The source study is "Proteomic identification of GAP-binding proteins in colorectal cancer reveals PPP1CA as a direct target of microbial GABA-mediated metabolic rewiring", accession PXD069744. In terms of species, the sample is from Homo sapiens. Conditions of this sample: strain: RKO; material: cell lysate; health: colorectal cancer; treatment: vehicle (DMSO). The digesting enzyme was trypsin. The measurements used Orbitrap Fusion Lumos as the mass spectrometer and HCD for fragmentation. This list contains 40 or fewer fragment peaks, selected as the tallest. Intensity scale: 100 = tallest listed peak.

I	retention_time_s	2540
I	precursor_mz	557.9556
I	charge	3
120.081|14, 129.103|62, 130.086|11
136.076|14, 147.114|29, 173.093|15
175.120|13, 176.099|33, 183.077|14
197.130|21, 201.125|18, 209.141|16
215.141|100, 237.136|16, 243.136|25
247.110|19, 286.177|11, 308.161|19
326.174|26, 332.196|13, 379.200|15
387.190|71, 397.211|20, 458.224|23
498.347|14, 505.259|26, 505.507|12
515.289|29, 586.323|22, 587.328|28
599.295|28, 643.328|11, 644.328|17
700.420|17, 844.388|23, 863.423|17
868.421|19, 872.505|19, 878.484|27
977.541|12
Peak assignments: 120.08 (immonium F) | 129.10 (y1-18) | 130.09 (y1-17) | 147.11 (y1) | 176.10 (b2^2) | 332.20 (y3)
Likeliest peptide: RH[Carbamidomethyl]VFGESDELIGQK [very low, 15%]; or RHVFGESD[Carbamidomethyl]ELIGQK [very low, 5%]; or [Carbamidomethyl]-RHVFGESDELIGQK [very low, 5%]; or another sequence or form [medium, 75%]
These differ only in where the modification sits.
Precursor neutral mass: 1670.845 Da